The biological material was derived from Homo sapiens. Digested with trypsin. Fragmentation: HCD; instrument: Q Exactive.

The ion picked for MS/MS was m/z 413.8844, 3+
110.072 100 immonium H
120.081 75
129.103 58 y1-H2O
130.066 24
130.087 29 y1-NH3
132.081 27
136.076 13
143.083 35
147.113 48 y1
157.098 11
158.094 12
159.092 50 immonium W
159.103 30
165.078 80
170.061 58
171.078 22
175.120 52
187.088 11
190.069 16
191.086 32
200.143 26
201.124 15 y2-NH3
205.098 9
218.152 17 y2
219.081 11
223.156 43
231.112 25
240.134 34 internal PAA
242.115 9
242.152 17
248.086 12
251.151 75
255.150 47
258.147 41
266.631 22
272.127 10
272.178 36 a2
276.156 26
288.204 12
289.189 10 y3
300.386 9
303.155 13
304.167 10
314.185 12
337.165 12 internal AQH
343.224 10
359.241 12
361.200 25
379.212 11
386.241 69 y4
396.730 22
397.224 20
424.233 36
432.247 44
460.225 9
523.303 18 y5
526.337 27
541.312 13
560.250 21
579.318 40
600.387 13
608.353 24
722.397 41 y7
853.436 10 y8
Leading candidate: WLSMAQHPAAK
Probability correct: 99%
Molecular formula: C56H86N16O14S; Calculated mass: 1238.6230 Da; Matched intensity: 30%; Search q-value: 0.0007; Taxon: Homo sapiens; Precursor neutral mass: 1238.631 Da; Peptide ends: one end was not made by the enzyme; Order taken from the database: W1-S3, A5-Q6